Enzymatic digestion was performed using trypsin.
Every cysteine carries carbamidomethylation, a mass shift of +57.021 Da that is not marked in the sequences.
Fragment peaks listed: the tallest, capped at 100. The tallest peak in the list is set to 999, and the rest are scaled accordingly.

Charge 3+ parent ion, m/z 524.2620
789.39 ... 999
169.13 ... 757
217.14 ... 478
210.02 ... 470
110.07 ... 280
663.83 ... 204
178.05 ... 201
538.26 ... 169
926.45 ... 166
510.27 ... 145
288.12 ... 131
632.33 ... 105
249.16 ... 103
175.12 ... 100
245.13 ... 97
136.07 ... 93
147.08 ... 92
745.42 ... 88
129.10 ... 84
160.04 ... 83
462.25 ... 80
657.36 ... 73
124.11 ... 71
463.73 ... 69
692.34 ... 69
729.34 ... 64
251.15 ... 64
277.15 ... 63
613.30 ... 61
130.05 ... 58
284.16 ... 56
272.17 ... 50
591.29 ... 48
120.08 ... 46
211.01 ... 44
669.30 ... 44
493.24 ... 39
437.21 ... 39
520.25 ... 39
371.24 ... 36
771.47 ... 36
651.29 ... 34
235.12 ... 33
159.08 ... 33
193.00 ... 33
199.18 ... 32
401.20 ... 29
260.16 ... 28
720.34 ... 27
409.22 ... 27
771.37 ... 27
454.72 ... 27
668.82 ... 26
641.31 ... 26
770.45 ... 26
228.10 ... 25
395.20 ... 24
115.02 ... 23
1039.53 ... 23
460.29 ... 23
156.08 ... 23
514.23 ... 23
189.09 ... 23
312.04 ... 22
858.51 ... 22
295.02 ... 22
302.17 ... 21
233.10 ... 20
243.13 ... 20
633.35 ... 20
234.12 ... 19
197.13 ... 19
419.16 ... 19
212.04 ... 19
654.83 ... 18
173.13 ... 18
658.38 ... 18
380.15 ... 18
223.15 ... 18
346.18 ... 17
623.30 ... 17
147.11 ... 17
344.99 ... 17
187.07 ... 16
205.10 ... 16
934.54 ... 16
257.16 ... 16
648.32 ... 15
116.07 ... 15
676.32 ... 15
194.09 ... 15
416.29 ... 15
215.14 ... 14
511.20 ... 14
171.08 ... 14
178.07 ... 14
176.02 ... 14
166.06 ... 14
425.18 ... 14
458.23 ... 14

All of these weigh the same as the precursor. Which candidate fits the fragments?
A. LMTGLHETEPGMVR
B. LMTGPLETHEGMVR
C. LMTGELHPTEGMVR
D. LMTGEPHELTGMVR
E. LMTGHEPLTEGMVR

C

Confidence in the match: firm, 99%
Peak identities: 110.07 -> immonium H, 159.08 -> int. TG, 175.12 -> y1, 187.07 -> int. GE, 205.10 -> int. MT-CO, 215.14 -> int. EL-CO, 217.14 -> a2, 223.15 -> int. LH-CO, 233.10 -> int. MT, 235.12 -> int. HP, 243.13 -> int. EL, 245.13 -> b2, 251.15 -> int. LH, 257.16 -> y2-NH3, 288.12 -> int. TGE, 346.18 -> b3, 395.20 -> y7^2+, 401.20 -> int. TGEL, 419.16 -> int. MTGE, 437.21 -> int. GELH, 454.72 -> y8-H2O^2+, 462.25 -> y4, 463.73 -> y8^2+, 514.23 -> b5-H2O, 591.29 -> y5, 613.30 -> y11^2+, 654.83 -> y12-H2O^2+, 663.83 -> y12^2+, 692.34 -> y6, 720.34 -> y13-H2O^2+, 729.34 -> y13^2+, 789.39 -> y7, 926.45 -> y8, 1039.53 -> y9